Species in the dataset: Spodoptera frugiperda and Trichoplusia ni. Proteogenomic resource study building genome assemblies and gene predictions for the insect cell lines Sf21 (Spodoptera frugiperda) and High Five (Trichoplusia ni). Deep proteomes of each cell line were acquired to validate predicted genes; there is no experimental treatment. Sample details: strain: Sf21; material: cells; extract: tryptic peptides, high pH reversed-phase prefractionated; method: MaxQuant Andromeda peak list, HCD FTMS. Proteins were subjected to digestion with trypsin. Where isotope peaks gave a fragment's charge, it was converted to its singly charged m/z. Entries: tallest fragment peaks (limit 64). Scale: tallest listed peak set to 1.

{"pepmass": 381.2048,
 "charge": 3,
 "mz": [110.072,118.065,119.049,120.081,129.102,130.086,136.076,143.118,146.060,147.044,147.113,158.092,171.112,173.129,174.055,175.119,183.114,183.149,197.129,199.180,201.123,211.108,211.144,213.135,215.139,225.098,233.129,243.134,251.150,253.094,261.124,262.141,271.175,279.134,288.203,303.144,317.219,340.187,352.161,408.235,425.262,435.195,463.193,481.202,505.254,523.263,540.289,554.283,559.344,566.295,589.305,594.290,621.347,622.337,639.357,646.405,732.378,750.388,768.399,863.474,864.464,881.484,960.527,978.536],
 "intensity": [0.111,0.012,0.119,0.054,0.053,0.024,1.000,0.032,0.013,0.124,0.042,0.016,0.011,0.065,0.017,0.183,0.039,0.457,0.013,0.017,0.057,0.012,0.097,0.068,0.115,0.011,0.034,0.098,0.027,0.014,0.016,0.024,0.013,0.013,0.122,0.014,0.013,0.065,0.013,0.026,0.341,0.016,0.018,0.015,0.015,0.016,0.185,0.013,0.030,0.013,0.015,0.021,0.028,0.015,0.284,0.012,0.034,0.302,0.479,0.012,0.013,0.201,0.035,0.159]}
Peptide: YPIEVDHLR 0.99
Chemical formula: C52H80N14O15
Theoretical neutral mass: 1140.5928 Da
Precursor mass error: -0.2 ppm
Intensity explained: 83%
Observed mass: 1140.593 Da
Fragment annotation: imm Y (136.076) | y6 (768.399) | int(PI-CO) (183.149) | y3 (425.262) | y6-H2O (750.388) | y5 (639.357) | y7 (881.484) | y4 (540.289) | y1 (175.119) | y8 (978.536) | y2 (288.203) | int(IE-CO) (215.139) | imm H (110.072) | int(IE) (243.134) | int(PI) (211.144) | y3^2 (213.135) | int(PIE) (340.187) | y8-H2O (960.527) | a2 (233.129) | y5-H2O (621.347) | int(HL) (251.150) | y3-NH3 (408.235) | b2 (261.124) | y1-NH3 (158.092) | y4-NH3 (523.263) | int(EVDH) (481.202) | int(DH) (253.094) | y2-NH3 (271.175) | int(PIEVD) (554.283) | int(VDH) (352.161) | y7-NH3 (864.464) | y7-H2O (863.474) | int(DH-CO) (225.098)